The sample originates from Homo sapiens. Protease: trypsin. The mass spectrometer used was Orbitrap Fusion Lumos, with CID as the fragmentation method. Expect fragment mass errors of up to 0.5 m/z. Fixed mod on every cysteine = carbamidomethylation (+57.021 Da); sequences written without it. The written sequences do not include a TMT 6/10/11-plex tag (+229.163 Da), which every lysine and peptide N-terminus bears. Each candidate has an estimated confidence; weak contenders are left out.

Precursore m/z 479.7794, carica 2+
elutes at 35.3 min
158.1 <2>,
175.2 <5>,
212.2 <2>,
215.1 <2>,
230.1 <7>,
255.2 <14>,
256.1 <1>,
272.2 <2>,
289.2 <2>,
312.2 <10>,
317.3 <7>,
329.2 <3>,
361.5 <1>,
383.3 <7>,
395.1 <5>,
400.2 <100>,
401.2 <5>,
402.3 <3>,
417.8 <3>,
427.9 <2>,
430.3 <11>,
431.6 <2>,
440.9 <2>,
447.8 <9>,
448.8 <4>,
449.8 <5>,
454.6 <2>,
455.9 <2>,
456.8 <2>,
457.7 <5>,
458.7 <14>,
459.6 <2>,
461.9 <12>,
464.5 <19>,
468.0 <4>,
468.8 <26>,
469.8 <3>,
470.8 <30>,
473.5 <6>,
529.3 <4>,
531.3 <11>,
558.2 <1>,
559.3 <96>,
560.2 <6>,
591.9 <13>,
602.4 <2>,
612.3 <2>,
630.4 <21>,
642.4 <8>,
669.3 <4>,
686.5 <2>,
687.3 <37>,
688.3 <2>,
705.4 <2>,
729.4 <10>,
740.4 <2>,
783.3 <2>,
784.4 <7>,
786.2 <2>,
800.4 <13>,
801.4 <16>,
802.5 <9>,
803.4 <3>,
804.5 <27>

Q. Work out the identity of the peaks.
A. y1+ 175.2, y2+ 272.2, y3+ 329.2, y4+ 400.2, y5+ 529.3, y6+ 642.4, b1+ 317.3, b2+ 430.3, b3+ 559.3, b4+ 630.4, b5+ 687.3, b6+ 784.4, y2-NH3+ 255.2, y3-NH3+ 312.2, y4-NH3+ 383.3, b5-H2O+ 669.3, a3+ 531.3, a4+ 602.4, prec-H2O++ 470.8, y4+ iso1 401.2, b3+ iso1 560.2, b5+ iso1 688.3

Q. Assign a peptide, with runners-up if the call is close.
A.
  SLEAGPR (0.99)

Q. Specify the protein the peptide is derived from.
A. Apolipoprotein B receptor (APOBR, Q0VD83), residues 601 to 607.

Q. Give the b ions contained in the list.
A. b1, b2, b3, b4, b5 and b6.

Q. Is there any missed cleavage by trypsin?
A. Count: 0.